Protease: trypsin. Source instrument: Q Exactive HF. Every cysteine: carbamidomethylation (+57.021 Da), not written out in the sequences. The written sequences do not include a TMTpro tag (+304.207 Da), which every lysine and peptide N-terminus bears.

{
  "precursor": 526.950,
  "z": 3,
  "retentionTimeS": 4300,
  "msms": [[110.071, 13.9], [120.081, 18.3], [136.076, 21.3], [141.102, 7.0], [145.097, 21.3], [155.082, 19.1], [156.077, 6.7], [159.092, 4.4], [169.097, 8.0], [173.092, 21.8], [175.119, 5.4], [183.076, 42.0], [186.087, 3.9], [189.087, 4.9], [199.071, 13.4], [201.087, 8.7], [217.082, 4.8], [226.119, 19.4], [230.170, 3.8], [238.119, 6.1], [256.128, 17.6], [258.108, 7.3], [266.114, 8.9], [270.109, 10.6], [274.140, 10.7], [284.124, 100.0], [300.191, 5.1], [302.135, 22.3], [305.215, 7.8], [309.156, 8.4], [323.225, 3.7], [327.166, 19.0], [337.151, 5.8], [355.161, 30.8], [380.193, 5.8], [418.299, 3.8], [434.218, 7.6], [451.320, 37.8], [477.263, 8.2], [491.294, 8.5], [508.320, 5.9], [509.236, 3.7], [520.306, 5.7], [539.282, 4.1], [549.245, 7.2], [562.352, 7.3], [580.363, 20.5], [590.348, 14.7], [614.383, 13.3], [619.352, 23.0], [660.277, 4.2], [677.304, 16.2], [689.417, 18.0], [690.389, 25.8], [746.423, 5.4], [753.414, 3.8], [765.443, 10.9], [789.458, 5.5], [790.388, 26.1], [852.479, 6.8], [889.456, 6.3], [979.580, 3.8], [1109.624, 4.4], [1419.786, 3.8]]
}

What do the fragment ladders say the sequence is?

The precursor ion (m/z 526.950, charge 3+) has a neutral mass of 1577.828 Da.

In the y series, reading runs from the C-terminus and begins at water plus a proton (19.018):
y1 175.119: +156.101 = R
y3 434.218: +259.099 = tentatively C(+57.02) + V, or M + Q, order unknown
y4 549.245: +115.027 = D
y5 677.304: +128.059 = Q
y6 790.388: +113.084 = L/I
y7 889.456: +99.068 = V
Difference between MH+ and the last y ion: 689.38 = a gap, not read here

The b ions, taken from the N-terminus, build up from a proton (1.007):
b1 491.294: +490.287 = W with the terminal +304.21
b2 619.352: +128.058 = Q
b3 690.389: +71.037 = A
b4 789.458: +99.069 = V

From these steps alone: WQAVLQD<259.099>R. I and L are not distinguished.

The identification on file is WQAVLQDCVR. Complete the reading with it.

259.099 Da is C(+57.02)V, whose residues add up to 259.099.
The peptide's calculated mass is 1577.831 Da.

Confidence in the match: near certain, 99%
Fragment assignments: {"immonium W": 159.092, "y1": 175.119, "tag ion": 305.215, "y3": 434.218, "b1": 491.294, "y4": 549.245, "b2": 619.352, "y5-17": 660.277, "y5": 677.304, "b3": 690.389, "b4": 789.458, "y6": 790.388, "y7": 889.456}